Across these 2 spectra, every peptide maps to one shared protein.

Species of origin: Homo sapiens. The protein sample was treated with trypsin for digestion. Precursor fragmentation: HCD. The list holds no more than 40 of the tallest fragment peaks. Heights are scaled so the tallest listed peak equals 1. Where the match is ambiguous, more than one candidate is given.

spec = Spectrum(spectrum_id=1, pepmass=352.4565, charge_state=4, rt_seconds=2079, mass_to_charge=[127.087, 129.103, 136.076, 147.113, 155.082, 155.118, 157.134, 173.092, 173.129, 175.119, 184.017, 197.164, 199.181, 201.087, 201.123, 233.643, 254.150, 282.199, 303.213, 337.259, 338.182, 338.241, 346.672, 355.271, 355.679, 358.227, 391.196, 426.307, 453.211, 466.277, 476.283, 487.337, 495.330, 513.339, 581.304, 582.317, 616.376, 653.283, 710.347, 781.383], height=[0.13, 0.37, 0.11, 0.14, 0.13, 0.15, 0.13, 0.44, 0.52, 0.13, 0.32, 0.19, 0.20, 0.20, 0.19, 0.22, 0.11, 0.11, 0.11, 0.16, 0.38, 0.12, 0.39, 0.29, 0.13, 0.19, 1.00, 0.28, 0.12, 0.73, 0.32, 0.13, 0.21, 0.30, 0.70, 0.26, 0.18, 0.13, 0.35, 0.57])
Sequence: KLLASIAEDYRK
Probability: 0.99
Fragment annotation: y1 at 147.113; y2 at 303.213; y3 at 466.277; y3^2 at 233.643; y4 at 581.304; y5 at 710.347; y5^2 at 355.679; y6 at 781.383; y6^2 at 391.196; b3 at 355.271; b4 at 426.307; b5 at 513.339; y1-H2O at 129.103; y5-H2O^2 at 346.672; b3-H2O at 337.259; b3-NH3 at 338.241; b5-H2O at 495.330; int AE-CO at 173.092; int SI-CO at 173.129; int AE at 201.087; int SI at 201.123; imm Y at 136.076

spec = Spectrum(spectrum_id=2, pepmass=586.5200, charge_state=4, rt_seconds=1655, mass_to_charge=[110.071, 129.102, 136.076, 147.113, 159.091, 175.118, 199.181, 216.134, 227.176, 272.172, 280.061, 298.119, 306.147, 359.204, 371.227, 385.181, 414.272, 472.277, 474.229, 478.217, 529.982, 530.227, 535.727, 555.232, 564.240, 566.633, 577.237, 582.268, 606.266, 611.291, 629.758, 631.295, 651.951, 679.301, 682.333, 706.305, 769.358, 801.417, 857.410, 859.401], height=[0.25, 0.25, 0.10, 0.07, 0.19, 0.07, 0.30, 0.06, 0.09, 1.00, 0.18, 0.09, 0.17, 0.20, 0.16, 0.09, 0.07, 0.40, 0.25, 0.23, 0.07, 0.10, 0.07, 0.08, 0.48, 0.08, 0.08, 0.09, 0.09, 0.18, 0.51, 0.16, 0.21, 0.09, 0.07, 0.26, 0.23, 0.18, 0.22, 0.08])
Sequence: LLYHSDKEVMGDGESAHDSPR
Probability: 0.90
Fragment annotation: y1 at 175.118; y2 at 272.172; y3 at 359.204; y4 at 474.229; y5 at 611.291; y5^2 at 306.147; y6 at 682.333; y7 at 769.358; y7^2 at 385.181; y9^2 at 478.217; y10^2 at 535.727; y11^2 at 564.240; y12^2 at 629.758; y13^2 at 679.301; y17^3 at 606.266; y18^3 at 651.951; y19^3 at 706.305; y19^4 at 529.982; b2 at 227.176; y11-H2O^2 at 555.232; a2 at 199.181; parent-NH3^4 at 582.268; imm H at 110.071; imm Y at 136.076

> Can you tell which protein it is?
GTPase-activating protein and VPS9 domain-containing protein 1 (GAPVD1, Q14C86).

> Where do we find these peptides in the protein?
LLYHSDKEVMGDGESAHDSPR (1068-1088), KLLASIAEDYRK (1198-1209).

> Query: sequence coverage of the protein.
Coverage: 33 of 1478 residues, 2%.